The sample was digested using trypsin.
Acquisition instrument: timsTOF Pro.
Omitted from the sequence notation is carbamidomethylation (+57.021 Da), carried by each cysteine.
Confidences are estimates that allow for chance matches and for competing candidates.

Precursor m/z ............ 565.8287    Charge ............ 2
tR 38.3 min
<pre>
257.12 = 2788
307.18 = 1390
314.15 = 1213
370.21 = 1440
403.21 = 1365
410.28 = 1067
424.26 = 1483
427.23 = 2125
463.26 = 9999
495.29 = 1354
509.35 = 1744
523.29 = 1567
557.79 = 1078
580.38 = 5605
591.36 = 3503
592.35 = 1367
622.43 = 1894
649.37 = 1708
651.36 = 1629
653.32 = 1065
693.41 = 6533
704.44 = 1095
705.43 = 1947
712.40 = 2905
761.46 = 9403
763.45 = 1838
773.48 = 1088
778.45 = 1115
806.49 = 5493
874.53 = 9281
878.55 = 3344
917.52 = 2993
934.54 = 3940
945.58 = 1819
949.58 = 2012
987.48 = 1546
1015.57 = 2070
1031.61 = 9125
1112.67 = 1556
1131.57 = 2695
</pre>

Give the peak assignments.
[(463.26, "y4"), (591.36, "y5 +K"), (704.44, "y6 +L"), (761.46, "y7 +G"), (874.53, "y8 +L"), (945.58, "y9 +A"), (257.12, "b3 +ANA"), (370.21, "b4 +L"), (427.23, "b5 +G"), (878.55, "b9"), (949.58, "b10 +A"), (523.29, "b6-NH3"), (410.28, "int. KPLA")]

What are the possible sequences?
ANALGLKPLAY
Conf.: 0.99